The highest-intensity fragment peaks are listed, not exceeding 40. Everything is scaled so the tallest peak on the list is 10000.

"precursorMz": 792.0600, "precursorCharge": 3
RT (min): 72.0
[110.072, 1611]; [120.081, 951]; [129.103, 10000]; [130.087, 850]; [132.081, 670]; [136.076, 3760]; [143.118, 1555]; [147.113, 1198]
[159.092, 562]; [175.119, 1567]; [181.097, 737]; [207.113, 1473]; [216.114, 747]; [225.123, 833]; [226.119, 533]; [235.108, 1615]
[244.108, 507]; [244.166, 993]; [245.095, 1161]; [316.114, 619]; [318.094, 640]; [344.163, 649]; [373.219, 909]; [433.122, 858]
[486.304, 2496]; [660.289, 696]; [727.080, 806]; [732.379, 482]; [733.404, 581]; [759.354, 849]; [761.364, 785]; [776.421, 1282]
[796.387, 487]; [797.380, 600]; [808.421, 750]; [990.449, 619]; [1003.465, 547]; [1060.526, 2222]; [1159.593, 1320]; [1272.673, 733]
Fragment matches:
y1: 175.119
int. DSD: 318.094
int. VPM(+15.99): 344.163
y3: 373.219
int. DSDD: 433.122
y4: 486.304
b6: 660.289
b7: 759.354
y6: 761.364
y14-CH4SO++: 776.421
y14++: 808.421
y9: 1060.526
y10: 1159.593
y11: 1272.673
Putative peptide: VKDSDDVPM(+15.99)VLVGNKC(+57.02)DLPTR
Assignment confidence: strong
Modified residues: oxidation on M9 and carbamidomethylation on C16
Precursor mass error: -3.6 ppm
Bonds covered: 9 of 20
Protein: GTPase NRas (NRAS, P01111)
Observed mass: 2373.158 Da

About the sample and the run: Sample: Homo sapiens. Proteome study of primary human endothelial cells and fibroblasts activated with interleukin 1-beta, fractionated into secreted, cytoplasmic and nuclear proteins to define cell type-specific inflammatory signatures. This dataset holds the cytoplasmic fraction of stimulated dermal fibroblasts only. Conditions of this sample: material: primary fibroblasts; treatment: interleukin 1-beta; extract: cytoplasmic fraction; method: Q Exactive, data-dependent, label-free. The peptides result from digestion with trypsin. Fragmented by HCD.